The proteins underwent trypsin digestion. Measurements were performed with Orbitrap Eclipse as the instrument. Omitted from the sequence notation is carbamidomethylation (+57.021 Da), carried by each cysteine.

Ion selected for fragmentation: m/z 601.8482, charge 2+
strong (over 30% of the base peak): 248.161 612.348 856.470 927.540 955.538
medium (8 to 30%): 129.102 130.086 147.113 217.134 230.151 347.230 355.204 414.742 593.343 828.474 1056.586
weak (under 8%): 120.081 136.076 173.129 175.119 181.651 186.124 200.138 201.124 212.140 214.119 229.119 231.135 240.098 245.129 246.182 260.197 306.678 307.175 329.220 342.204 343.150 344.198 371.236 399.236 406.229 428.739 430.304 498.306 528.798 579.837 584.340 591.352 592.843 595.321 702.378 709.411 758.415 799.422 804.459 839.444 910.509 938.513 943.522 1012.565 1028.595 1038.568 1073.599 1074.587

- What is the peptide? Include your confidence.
  RIEVNPFVTK
Confidence in the match: high, 99%

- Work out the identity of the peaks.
  120.081	F immonium
129.102	y1-18
130.086	y1-17
147.113	y1
173.129	int VT-28
186.124	int VN-28
201.124	int VT
214.119	int VN
217.134	int PF-28
229.119	int EV
230.151	y2-18
231.135	y2-17
245.129	int PF
248.161	y2
306.678	b5^2+
329.220	y3-18
342.204	int IEV
344.198	y6-18^2+
347.230	y3
355.204	b6^2+
399.236	b3
428.739	b7^2+
498.306	b4
528.798	b9^2+
591.352	y5
592.843	precursor-18^2+
595.321	b5-17
612.348	b5
804.459	y7
828.474	a7
839.444	b7-17
856.470	b7
927.540	a8
938.513	b8-17
955.538	b8
1028.595	a9
1038.568	b9-18
1056.586	b9

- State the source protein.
  Beta-carbonic anhydrase 1 (mtcA1, P9WPJ7), residues 133 to 142.

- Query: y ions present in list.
  y1, y2, y3, y5 and y7.

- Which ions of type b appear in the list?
  b3, b4, b5, b6, b7, b8 and b9.